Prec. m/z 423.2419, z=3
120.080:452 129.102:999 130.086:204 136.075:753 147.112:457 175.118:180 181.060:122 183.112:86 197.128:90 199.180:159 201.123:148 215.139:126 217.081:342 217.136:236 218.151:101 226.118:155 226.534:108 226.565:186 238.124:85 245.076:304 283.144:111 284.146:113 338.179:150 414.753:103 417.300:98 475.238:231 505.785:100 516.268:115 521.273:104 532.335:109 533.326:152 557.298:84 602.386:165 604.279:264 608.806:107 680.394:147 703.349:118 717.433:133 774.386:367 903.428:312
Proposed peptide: ILFSIHHTATK - highly likely
Mods: none; Precursor error: -3.6 ppm; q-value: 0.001; Species: Fervidobacterium pennivorans
Interpreted peaks:
- 120.080: imm. F
- 129.102: y1-H2O
- 130.086: y1-NH3
- 147.112: y1
- 199.180: a2
- 521.273: y9 2+
- 557.298: y5

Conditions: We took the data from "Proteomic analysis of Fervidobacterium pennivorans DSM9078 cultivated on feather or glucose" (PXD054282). The material is from Fervidobacterium pennivorans DSM 9078. The sample: strain: DSM 9078; genome: CP003260. Proteins were proteolysed with trypsin. Source instrument: Orbitrap Exploris 480.